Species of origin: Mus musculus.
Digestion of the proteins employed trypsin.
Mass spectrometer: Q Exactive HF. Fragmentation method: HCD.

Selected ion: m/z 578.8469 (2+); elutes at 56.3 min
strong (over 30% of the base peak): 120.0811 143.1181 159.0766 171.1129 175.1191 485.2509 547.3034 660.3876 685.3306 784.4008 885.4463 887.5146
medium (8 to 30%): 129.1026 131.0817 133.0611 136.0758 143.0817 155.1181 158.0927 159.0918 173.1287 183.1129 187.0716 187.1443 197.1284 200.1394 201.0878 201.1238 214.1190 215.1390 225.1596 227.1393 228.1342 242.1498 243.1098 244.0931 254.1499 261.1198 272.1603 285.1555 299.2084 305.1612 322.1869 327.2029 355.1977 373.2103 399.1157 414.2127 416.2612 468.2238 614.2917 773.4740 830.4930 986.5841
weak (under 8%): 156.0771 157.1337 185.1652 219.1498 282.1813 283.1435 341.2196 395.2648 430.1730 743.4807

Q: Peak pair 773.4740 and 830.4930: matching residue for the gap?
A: The spacing comes out at 57.0190. That corresponds to glycine (G), residue mass 57.0215.

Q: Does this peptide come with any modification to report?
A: No, nothing to report.

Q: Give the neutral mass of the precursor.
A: A neutral mass of 1155.679 Da follows from (m/z − 1.00728) × 2.

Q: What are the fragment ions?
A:
- 143.1181: a2
- 158.0927: y1-NH3
- 171.1129: b2
- 175.1191: y1
- 214.1190: int VGG
- 228.1342: int GGL
- 242.1498: int GLA
- 299.2084: a4
- 322.1869: y6-NH3(2+)
- 327.2029: b4
- 341.2196: int GGLL
- 416.2612: y4
- 547.3034: y5
- 660.3876: y6
- 773.4740: y7
- 830.4930: y8
- 887.5146: y9
- 986.5841: y10

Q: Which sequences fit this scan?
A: GLVGGLLMGLAR
Assignment confidence: very strong

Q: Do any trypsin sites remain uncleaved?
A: There are none.